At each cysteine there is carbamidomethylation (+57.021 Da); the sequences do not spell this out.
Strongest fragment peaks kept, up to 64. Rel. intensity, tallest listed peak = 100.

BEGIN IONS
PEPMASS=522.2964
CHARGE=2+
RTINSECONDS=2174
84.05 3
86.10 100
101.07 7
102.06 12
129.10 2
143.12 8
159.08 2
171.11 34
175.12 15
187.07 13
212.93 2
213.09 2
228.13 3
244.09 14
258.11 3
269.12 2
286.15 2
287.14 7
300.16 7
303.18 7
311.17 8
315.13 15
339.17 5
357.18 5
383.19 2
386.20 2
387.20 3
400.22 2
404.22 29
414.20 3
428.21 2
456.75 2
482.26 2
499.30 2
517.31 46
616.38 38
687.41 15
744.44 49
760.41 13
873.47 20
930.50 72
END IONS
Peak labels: y1 +R at 175.12, y2 +Q at 303.18, y3 +T at 404.22, y4 +I at 517.31, y5 +V at 616.38, y6 +A at 687.41, y7 +G at 744.44, y8 +E at 873.47, y9 +G at 930.50, b2 +IG at 171.11, b3 +E at 300.16, b4 +G at 357.18, b5 +A at 428.21, y2-NH3 at 286.15, y3-NH3 at 387.20, y4-H2O at 499.30, y9-H2O^2 at 456.75, b4-H2O at 339.17, a2 at 143.12, a5 at 400.22, internal-GE-CO at 159.08, internal-GE at 187.07, internal-GAV at 228.13, internal-GEG at 244.09, internal-EGA at 258.11, internal-GEGA at 315.13, Imm-E-H2O at 84.05, Imm-L/I at 86.10, Imm-Q at 101.07, Imm-E at 102.06
Rank 1: IGEGAVITQR - almost certain
PTMs: none | Explained intensity: 92% | Cleavages seen: 9 of 9 | Source protein: Histidinol dehydrogenase (hisD, A0AAJ5VDN9) | Observed mass: 1042.578 Da

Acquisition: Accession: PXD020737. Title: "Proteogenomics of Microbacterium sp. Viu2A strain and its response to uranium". The sample under study is from Microbacterium sp. Experimental condition: strain: Viu2A. Digestion protease: trypsin. MS/MS acquired on Q Exactive HF.